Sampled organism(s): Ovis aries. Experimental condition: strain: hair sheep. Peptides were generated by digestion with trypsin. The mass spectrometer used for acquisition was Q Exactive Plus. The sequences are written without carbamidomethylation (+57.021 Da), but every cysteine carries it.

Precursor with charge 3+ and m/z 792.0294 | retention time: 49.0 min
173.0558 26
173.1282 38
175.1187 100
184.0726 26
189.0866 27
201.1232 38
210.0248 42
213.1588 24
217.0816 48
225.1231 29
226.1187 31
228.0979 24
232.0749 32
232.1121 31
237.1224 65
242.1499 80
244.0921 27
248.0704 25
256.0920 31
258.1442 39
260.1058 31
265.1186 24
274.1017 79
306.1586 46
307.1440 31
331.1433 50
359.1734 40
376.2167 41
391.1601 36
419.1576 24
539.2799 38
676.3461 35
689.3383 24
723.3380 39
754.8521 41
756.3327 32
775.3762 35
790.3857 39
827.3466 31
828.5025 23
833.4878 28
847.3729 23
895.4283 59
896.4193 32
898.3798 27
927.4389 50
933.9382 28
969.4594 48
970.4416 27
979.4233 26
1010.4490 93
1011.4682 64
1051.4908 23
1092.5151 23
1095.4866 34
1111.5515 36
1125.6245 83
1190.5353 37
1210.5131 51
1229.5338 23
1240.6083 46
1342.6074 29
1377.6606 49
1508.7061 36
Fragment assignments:
173.06 → b2+
256.09 → b3-H2O+
258.14 → y2-NH3+
274.10 → b3+
331.14 → int(ACV)
359.17 → int(CVV)
376.22 → y3+
419.16 → b4-H2O+
539.28 → y4+
676.35 → y5+
689.34 → y11++
754.85 → y12++
790.39 → y6+
927.44 → y7+
933.94 → y15++
969.46 → y16++
1092.52 → y18-H2O++
1111.55 → y9+
1240.61 → y10+
1377.66 → y11+
1508.71 → y12+
Matches:
1. GDTYACVVMHEALHNHYTQK	99%
Theoretical neutral mass: 2373.0630 Da | Precursor mass error: +1.4 ppm | Share of listed intensity explained: 33% | Cleavages seen: 13 of 19 | Observed mass: 2373.066 Da | Stretches of unproven order: G1-D2, C6-V8, A12-L13, T18-K20